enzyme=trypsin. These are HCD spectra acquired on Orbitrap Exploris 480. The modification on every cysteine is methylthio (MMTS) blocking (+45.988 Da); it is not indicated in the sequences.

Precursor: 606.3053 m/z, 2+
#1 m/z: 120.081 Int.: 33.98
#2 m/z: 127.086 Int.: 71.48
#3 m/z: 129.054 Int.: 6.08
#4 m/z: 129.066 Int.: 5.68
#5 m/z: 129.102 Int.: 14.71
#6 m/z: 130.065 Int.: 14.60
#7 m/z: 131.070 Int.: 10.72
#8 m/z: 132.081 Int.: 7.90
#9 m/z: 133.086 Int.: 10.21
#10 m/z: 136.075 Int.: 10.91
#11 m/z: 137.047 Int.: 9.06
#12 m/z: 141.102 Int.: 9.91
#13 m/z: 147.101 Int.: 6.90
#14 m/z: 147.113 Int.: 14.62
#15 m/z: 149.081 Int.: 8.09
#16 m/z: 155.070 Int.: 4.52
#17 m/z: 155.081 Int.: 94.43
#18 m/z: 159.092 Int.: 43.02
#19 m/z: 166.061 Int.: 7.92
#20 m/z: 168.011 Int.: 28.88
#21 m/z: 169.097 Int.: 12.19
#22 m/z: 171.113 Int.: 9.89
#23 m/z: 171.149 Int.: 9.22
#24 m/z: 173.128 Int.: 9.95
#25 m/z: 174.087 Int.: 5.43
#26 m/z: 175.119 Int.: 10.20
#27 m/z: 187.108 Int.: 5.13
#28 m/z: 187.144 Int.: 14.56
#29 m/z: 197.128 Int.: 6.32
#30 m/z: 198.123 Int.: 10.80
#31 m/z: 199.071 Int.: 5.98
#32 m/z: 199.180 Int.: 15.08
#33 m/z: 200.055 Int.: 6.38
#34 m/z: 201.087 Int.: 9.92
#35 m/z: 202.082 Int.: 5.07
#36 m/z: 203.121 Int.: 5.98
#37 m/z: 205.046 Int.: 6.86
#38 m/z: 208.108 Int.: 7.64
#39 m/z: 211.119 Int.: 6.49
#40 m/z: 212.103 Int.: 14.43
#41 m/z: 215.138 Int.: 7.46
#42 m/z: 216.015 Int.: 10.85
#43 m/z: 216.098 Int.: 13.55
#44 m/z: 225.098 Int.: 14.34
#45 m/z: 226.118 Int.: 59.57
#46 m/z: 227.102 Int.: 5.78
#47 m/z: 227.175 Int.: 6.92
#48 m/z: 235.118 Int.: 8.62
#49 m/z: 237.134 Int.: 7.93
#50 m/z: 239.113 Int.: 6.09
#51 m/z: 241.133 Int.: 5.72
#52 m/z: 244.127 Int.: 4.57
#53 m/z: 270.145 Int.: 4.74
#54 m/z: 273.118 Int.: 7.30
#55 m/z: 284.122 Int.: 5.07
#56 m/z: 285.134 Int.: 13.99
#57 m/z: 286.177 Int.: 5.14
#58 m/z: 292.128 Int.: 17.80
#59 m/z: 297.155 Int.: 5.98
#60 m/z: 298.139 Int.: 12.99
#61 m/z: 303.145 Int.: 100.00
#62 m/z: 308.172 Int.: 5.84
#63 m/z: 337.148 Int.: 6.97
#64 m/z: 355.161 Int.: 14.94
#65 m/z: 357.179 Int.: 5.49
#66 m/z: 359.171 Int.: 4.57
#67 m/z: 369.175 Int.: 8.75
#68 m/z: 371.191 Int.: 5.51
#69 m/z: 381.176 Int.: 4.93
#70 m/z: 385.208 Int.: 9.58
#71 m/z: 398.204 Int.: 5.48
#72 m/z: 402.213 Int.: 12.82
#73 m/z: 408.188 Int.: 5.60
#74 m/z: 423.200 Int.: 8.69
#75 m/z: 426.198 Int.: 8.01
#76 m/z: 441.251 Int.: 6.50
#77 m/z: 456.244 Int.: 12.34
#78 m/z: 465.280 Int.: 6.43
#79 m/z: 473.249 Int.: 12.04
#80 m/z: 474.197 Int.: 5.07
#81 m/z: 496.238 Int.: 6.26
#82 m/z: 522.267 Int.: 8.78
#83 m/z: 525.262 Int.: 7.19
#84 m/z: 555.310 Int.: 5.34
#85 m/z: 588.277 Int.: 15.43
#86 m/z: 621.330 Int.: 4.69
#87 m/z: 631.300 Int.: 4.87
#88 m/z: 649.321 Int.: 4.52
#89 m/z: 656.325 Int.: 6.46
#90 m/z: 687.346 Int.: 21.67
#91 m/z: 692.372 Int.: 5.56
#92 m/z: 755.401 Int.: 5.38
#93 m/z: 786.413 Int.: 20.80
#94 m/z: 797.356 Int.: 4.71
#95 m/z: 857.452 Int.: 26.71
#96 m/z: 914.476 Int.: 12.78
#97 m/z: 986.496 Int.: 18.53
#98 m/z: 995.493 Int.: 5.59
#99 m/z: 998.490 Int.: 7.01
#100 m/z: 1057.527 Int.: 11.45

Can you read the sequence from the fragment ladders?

Precursor (2+) at m/z 606.3053: neutral mass 1210.596 Da.

y series read C-terminus first; origin at water plus a proton (19.018):
y2 303.145: +284.127 = a gap (could be F + H, in either order)
y3 402.213: +99.068 = V
y4 473.249: +71.036 = A
y5 588.277: +115.028 = D
y6 687.346: +99.069 = V
y7 786.413: +99.067 = V
y8 857.452: +71.039 = A
y9 986.496: +129.044 = E
y10 1057.527: +71.031 = A
Gap from the last y ion to MH+: 154.08 = a gap (could be G + P, in either order)

b ions: N-terminus first, starting mass one proton (1.007):
b2 155.081: +154.074 = a gap (could be G + P, in either order)
b3 226.118: +71.037 = A
b4 355.161: +129.043 = E
b5 426.198: +71.037 = A
b6 525.262: +99.064 = V

So far the sequence reads <154.074>AEAVVDAV<284.127>, with masses in place of the unread parts.

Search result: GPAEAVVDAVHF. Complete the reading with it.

The gap of 154.074 is GP, calculated 154.074.
The gap of 284.127 is HF, calculated 284.127.
Whole peptide: calculated 1210.598 Da, measured 1210.596.

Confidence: 99%
Marked peaks:
303.145	y_2
155.081	b_2
127.086	a_2
226.118	b_3
120.081	F immonium
857.452	y_8
687.346	y_6
786.413	y_7
986.496	y_9
588.277	y_5
355.161	b_4
285.134	y_2-H2O
298.139	internal PAE
402.213	y_3
169.097	internal PA
473.249	y_4
1057.527	y_10
198.123	a_3
201.087	internal AE
141.102	internal PA-CO
171.113	internal AV
385.208	internal AVVD
369.175	internal PAEA
423.200	internal DAVH
426.198	b_5
237.134	internal VH
208.108	b_3-H2O
525.262	b_6
337.148	b_4-H2O
308.172	internal AVH
408.188	b_5-H2O
371.191	internal AEAV
398.204	a_5